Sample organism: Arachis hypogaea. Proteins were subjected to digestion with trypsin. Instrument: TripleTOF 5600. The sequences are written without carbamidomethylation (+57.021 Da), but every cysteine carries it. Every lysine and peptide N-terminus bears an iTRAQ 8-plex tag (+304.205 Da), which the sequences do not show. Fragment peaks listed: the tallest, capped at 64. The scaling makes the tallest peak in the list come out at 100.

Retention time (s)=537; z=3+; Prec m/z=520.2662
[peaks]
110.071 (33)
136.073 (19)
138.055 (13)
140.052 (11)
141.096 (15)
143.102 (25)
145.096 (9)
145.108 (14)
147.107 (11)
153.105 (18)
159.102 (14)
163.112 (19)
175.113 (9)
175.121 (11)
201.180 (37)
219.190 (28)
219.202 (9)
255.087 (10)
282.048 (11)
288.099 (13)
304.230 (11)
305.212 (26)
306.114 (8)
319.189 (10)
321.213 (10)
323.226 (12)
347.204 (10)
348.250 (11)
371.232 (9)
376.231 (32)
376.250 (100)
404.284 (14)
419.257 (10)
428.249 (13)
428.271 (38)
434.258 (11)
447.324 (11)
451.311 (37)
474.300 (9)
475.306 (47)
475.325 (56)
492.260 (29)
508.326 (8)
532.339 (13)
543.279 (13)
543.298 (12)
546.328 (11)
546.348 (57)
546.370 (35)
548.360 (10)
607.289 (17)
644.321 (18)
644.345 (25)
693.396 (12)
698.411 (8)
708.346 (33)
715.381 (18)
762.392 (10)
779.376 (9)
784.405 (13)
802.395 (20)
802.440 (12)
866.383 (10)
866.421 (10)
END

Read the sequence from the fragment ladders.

The neutral mass is 1557.777 Da for the 3+ precursor at m/z 520.2662.

Start at 19.018 (water plus a proton) and follow the y series from the C-terminus:
y1 175.121: +156.103 = R
y(n) 492.260: +317.139 = a gap that could be M + W
y(n) 607.289: +115.029 = D
y(n) 708.346: +101.057 = T
y(n) 779.376: +71.030 = A
y(n) 866.421: +87.045 = S
Spacing between the final y ion and MH+: 692.36 = a gap, not read here

b ions in order from the N-terminus, measured from a proton (1.007):
b1 376.250: +375.243 = A with the terminal +304.21
b2 475.325: +99.075 = V
b3 546.348: +71.023 = A
b4 693.396: +147.048 = M(+15.99)

These singly charged ions give only part of the sequence: AVAM[Oxidation]SATD<317.139>R.

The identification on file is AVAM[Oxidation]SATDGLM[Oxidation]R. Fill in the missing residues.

317.139 Da is GLM[Oxidation], whose residues add up to 317.141.
Its calculated mass is 1557.780 Da, and the precursor gives 1557.777.

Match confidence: 99%
Matched peaks:
* 376.250 = b1
* 546.348 = b3
* 475.325 = b2
* 708.346 = y6
* 492.260 = y4
* 305.212 = cleaved tag
* 644.345 = y6-CH4SO
* 715.381 = y7-CH4SO
* 607.289 = y5
* 693.396 = b4
* 175.121 = y1
* 348.250 = a1
* 447.324 = a2
* 866.421 = y8
* 779.376 = y7
* 306.114 = int(AM[Oxidation]S)